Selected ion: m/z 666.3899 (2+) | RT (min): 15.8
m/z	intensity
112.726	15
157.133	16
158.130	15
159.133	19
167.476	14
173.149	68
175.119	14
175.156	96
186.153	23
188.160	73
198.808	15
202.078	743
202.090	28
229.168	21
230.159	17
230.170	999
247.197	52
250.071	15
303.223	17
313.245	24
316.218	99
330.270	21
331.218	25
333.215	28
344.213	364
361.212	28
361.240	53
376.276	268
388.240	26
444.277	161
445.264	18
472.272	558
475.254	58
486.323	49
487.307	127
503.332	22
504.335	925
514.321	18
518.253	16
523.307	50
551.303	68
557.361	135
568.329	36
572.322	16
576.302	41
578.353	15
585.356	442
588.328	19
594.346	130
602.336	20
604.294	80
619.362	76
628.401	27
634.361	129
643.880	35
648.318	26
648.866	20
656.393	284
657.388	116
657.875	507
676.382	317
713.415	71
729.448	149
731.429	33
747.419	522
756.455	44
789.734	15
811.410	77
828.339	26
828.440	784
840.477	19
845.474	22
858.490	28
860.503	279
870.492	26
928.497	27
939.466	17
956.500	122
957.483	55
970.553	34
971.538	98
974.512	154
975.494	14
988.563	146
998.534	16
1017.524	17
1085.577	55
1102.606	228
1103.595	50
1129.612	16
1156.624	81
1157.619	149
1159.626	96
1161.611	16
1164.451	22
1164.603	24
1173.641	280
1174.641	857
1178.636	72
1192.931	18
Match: (+229.16)-NQLAGDQK(+229.16) - confident
Mods: a TMT 6/10/11-plex tag on the N-terminus and a TMT 6/10/11-plex tag on K8
Elemental formula: C51[13C]8H100N14[15N]2O18
Mass error: +3.1 ppm
Matched intensity: 61%
Bonds covered: 7 of 7
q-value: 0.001
From protein: DNA repair protein RecN (EU348_13570, A0A411DP55)
Location: 325-332
Residues whose order the peaks leave open: none
Fragment ions:
230.170 cleaved tag
316.218 a1
344.213 b1
376.276 y1
444.277 a2
472.272 b2
486.323 y2-18
487.307 y2-17
504.335 y2
557.361 a3
568.329 b3-17
585.356 b3
602.336 y3-17
619.362 y3
628.401 a4
656.393 b4
657.388 p-18(2+)
657.875 p-17(2+)
676.382 y4
713.415 b5
747.419 y5
811.410 b6-17
828.440 b6
860.503 y6
939.466 b7-17
956.500 b7
970.553 y7-18
971.538 y7-17
988.563 y7

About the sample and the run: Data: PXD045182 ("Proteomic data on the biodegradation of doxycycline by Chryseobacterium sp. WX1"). The sample analysed here came from Chryseobacterium sp. P567. Sample conditions: strain: WX1; material: cells; time: 24 h; medium: doxycycline degradation medium. Cleaved with trypsin. Instrument used: Orbitrap Exploris 480. Fragmentation used: HCD.